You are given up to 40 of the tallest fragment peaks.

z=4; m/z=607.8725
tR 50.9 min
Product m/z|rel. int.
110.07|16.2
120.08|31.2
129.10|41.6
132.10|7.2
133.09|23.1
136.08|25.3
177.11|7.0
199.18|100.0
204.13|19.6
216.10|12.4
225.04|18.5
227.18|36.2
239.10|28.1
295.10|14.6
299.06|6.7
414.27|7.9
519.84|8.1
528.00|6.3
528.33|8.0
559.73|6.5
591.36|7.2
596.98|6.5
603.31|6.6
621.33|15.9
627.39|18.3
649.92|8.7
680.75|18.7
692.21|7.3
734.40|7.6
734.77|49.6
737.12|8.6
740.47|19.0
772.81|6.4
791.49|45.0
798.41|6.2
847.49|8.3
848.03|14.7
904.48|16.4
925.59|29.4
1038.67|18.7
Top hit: LIYSEKIPSVLFLGKIVNPIGK (prob. 90%)
Modified residues: none
Formula: C117H194N26O29
Theoretical neutral mass: 2427.4505 Da
Precursor error: +4.3 ppm
Neutral mass: 2427.461 Da
Interpreted peaks:
120.08 → F immonium
129.10 → y1-H2O
136.08 → Y immonium
199.18 → a2
204.13 → y2
227.18 → b2
414.27 → y4
519.84 → y10^2
528.00 → y15^3
627.39 → y6
649.92 → y12^2
734.40 → b6
734.77 → y20^3
740.47 → y7
791.49 → y15^2
847.49 → b7
848.03 → y16^2
925.59 → y9
1038.67 → y10

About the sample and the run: Material from Homo sapiens was analysed. How were the ions fragmented? By HCD.